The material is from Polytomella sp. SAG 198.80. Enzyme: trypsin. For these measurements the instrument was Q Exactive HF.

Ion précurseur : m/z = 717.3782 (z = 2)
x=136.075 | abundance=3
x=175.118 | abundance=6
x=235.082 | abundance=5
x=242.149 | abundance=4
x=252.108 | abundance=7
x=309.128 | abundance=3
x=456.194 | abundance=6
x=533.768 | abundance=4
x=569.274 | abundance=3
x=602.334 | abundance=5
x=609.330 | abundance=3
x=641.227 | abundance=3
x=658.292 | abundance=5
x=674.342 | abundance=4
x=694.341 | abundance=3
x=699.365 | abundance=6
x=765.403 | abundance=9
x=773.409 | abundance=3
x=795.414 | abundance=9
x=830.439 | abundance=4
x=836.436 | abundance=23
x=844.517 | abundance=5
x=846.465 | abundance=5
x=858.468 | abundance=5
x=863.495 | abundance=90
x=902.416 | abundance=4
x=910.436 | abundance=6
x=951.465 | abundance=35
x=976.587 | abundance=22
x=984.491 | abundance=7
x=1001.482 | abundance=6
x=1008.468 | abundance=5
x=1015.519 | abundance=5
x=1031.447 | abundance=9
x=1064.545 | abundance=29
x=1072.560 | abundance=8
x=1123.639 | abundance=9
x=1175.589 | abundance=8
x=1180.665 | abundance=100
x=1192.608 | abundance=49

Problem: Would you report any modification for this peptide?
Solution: No, none.

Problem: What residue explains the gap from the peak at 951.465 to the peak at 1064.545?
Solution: The spacing of 113.080 matches leucine or isoleucine (L/I), whose residue mass is 113.084.

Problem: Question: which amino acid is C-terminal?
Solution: R, that is, arginine.

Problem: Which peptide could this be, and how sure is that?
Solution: IQQIDAYWLQR
Estimated confidence: 99%
Other candidates: n/a

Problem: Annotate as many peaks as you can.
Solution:
| m/z | ion |
|---|---|
| 136.075 | Imm-Y |
| 175.118 | y1 |
| 242.149 | b2 |
| 602.334 | y4 |
| 765.403 | y5 |
| 836.436 | y6 |
| 951.465 | y7 |
| 1064.545 | y8 |
| 1175.589 | y9-NH3 |
| 1192.608 | y9 |

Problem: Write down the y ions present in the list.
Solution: y1, y4, y5, y6, y7, y8 and y9.

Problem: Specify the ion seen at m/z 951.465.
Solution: For m/z 951.465, the assignment is y7: the last 7 residues (DAYWLQR), charge 1+.

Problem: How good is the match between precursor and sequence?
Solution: That is an error of -3.1 ppm, since the calculated m/z is 717.3804.

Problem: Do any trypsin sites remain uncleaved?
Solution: No missed cleavages.